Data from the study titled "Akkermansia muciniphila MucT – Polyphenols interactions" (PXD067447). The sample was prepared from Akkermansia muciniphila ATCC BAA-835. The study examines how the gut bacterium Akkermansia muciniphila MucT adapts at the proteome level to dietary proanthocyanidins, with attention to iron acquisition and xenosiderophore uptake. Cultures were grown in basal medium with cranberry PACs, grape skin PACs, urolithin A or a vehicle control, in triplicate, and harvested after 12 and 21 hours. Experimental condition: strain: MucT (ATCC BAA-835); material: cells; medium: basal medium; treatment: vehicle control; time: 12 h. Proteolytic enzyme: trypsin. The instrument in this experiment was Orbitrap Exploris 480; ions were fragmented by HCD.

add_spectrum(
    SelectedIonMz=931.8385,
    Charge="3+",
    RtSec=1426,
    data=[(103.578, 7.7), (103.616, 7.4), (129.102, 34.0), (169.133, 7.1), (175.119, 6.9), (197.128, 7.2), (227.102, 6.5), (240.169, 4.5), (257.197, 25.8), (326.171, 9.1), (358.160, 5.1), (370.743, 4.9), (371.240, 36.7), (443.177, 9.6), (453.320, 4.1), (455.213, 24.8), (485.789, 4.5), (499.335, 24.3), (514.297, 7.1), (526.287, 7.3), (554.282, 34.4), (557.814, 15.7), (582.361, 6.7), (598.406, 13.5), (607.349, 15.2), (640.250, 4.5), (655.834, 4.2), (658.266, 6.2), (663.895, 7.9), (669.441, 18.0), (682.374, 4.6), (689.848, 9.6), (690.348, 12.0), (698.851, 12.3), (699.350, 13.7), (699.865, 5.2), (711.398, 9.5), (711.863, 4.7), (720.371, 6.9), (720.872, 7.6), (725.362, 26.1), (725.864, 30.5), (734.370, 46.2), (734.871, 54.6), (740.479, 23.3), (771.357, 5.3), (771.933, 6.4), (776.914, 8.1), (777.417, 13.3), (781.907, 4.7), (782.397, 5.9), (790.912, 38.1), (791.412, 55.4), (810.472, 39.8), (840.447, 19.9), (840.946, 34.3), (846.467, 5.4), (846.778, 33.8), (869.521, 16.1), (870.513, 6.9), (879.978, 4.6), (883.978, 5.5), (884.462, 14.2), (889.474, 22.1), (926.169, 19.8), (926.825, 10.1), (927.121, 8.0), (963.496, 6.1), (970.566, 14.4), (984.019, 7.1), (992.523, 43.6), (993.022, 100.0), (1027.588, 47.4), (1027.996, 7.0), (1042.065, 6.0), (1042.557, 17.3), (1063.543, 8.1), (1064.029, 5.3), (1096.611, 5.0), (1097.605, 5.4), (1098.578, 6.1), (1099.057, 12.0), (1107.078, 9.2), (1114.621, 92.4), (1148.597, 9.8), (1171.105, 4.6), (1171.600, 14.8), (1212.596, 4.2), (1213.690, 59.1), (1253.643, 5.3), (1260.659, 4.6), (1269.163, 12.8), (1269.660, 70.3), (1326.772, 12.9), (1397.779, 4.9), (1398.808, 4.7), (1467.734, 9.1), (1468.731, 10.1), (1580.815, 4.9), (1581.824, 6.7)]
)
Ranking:
1. KKPVEEVPETDGSAIVSGTEAAVKPVR (prob. 0.99)
PTMs: none
Elemental formula: C121H205N33O42
Share of listed intensity explained: 76%
Bonds covered: 19 of 26
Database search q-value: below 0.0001
Protein match: Transcription termination factor Rho (rho, B2UQ10)
Taxon: Akkermansia muciniphila
Precursor neutral mass: 2792.494 Da
Stretches of unproven order: P3-V4, P8-S13
What each peak is:
993.022 → y20^2 isotope
1114.621 → y11
1213.690 → y12
791.412 → b15^2 isotope
734.871 → b14^2 isotope
1027.588 → y10
734.370 → b14^2
992.523 → y20^2
810.472 → b7
790.912 → b15^2
371.240 → y3
554.282 → int. PVEEV
840.946 → b16^2 isotope
129.102 → b2^2
725.864 → b14-17^2
725.362 → b14-18^2
257.197 → b2
455.213 → int. PVEE
499.335 → y4
740.479 → y7
840.447 → b16^2
926.169 → precursor-17^3
669.441 → y6
869.521 → y8
557.814 → y11^2
607.349 → y12^2
970.566 → y9
699.350 → b13^2 isotope
598.406 → y5
1326.772 → y13
1269.163 → y25^2
698.851 → b13^2
690.348 → b13-18^2 isotope
1468.731 → b14 isotope
443.177 → int. PETD
689.848 → b13-18^2
711.398 → b6
326.171 → int. PVE
1467.734 → b14
663.895 → y13^2
197.128 → int. PV
514.297 → y10^2
169.133 → int. PV-28
175.119 → y1
1581.824 → b15 isotope
582.361 → b5
227.102 → int. PE
1042.065 → y21^2
782.397 → b15-17^2
1097.605 → y11-17
358.160 → int. VEE
1096.611 → y11-18
1580.815 → b15
370.743 → y7^2
781.907 → b15-18^2
1260.659 → b25^2
1171.105 → y23^2
240.169 → b2-17
485.789 → y9^2
453.320 → b4